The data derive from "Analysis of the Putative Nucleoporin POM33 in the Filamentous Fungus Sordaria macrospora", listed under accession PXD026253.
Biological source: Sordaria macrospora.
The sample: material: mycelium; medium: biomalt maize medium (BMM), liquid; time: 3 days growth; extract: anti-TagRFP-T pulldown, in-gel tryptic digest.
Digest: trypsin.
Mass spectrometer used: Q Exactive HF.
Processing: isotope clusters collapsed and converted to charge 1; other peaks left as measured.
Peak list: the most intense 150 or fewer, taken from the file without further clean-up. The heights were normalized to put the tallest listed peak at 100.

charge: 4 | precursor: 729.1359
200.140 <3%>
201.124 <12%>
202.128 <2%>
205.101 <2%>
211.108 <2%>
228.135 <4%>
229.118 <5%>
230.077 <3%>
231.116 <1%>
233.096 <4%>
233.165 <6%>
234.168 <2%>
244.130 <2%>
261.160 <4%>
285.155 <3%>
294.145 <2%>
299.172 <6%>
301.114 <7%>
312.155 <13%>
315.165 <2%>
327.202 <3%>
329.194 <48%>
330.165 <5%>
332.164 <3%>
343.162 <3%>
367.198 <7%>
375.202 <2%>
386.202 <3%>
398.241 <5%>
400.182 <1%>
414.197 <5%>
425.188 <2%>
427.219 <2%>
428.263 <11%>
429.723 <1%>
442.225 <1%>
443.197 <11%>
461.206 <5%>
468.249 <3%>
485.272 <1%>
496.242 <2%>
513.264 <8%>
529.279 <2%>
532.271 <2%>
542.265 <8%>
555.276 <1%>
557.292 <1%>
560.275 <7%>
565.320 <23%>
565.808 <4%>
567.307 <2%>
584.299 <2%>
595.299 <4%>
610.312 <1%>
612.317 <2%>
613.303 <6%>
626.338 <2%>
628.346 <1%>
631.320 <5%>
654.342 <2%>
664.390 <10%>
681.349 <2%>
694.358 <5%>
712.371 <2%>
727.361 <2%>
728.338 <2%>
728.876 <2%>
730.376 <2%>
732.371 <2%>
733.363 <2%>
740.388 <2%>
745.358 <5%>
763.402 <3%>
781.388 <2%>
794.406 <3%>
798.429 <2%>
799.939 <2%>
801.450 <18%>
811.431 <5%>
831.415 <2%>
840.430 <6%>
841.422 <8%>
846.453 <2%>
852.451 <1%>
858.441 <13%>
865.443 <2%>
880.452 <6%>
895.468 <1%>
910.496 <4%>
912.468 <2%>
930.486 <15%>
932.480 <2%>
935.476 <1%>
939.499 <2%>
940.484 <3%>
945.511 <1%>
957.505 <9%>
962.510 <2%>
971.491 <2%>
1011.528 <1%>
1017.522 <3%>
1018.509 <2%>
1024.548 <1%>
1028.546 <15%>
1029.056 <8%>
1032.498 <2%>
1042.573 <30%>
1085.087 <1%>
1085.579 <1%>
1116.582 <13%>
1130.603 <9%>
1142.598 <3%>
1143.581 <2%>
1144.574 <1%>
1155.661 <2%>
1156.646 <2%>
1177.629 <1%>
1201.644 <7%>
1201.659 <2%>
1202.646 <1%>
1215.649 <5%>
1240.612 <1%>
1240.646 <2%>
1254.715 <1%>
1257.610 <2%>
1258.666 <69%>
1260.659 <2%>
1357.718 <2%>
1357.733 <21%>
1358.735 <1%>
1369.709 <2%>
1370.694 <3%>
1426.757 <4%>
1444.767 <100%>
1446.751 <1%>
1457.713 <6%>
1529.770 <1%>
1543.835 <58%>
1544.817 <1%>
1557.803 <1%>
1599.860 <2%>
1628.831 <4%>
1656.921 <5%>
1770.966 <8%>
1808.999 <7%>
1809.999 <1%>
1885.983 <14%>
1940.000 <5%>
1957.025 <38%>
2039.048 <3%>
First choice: EVTMVANLVADNLVSVGASLEHVHVPGR (secure)
Mods: none
Theoretical neutral mass: 2912.5178 Da
Matched intensity: 76%
Bond coverage: 23 of 27
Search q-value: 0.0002
Species: Sordaria macrospora
Residues the ladder does not order: E1-V2, S19-L20, P26-R28
What each peak is:
- NL-28 internal, 200.140
- a2, 201.124
- a2 iso1, 202.128
- TM-28 internal, 205.101
- b2-18, 211.108
- NL internal, 228.135
- b2, 229.118
- DN internal, 230.077
- MV internal, 231.116
- TM internal, 233.096
- SVG internal, 244.130
- VAN internal, 285.155
- ANL internal, 299.172
- ADN internal, 301.114
- b3-18, 312.155
- SVGA internal, 315.165
- NLV internal, 327.202
- y3, 329.194
- b3, 330.165
- VTM internal, 332.164
- DNL internal, 343.162
- VANL internal, 398.241
- VADN internal, 400.182
- ADNL internal, 414.197
- y4, 428.263
- b4-18, 443.197
- b4, 461.206
- b5-18, 542.265
- y10-17^2, 557.292
- b5, 560.275
- y5, 565.320
- y10^2, 565.808
- b6-18, 613.303
- b6, 631.320
- y6, 664.390
- b7, 745.358
- y7, 801.450
- b8-18, 840.430
- b8-17, 841.422
- b8, 858.441
- y8, 930.486
- b9-18, 939.499
- b9-17, 940.484
- b9, 957.505
- b10-17, 1011.528
- b10, 1028.546
- y21^2, 1085.087
- y21^2 iso1, 1085.579
- b22-18^2, 1116.582
- y10, 1130.603
- b11, 1143.581
- y23^2, 1177.629
- y11, 1201.644
- y11 iso1, 1202.646
- y12-18, 1240.646
- b12, 1257.610
- y12, 1258.666
- y13, 1357.733
- y13 iso1, 1358.735
- b13, 1370.694
- y14-18, 1426.757
- y14, 1444.767
- y15, 1543.835
- y16, 1656.921
- y17, 1770.966
- y18, 1885.983
- y19-17, 1940.000
- y19, 1957.025
- y20-17, 2039.048